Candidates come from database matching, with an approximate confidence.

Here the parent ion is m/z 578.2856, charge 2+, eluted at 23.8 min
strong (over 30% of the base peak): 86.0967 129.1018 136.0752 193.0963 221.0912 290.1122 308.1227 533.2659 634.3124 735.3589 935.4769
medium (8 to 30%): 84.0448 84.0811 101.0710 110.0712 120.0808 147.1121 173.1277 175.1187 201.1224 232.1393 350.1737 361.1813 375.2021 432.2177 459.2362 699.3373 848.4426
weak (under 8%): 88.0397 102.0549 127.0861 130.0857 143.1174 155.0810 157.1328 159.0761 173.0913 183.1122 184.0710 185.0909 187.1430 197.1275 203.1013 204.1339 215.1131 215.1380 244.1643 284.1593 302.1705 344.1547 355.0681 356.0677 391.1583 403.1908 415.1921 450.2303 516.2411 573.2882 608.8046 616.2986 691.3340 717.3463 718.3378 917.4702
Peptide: GYSLTTTAE(cam)R
Confidence in the match: low, 60%
Marked peaks:
175.1187	y1
361.1813	y2
432.2177	y3
533.2659	y4
634.3124	y5
735.3589	y6
848.4426	y7
935.4769	y8
221.0912	b2
308.1227	b3
344.1547	y2-NH3
415.1921	y3-NH3
516.2411	y4-NH3
616.2986	y5-H2O
717.3463	y6-H2O
718.3378	y6-NH3
917.4702	y8-H2O
459.2362	y8-H2O^2+
290.1122	b3-H2O
193.0963	a2
155.0810	int(TA-H2O)
173.0913	int(TA)
173.1277	int(SL-CO)
183.1122	int(SL-H2O)
185.0909	int(TT-H2O)
187.1430	int(LT-CO)
197.1275	int(LT-H2O)
201.1224	int(SL)
203.1013	int(TT)
215.1380	int(LT)
284.1593	int(SLT-H2O)
302.1705	int(SLT)
86.0967	immonium L/I
136.0752	immonium Y

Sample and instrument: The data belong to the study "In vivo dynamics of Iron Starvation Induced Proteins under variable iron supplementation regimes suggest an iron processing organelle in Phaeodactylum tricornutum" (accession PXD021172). Sample organism: Phaeodactylum tricornutum. Experimental condition: material: cells. Digestion enzyme: trypsin. These spectra were measured on Q Exactive Plus.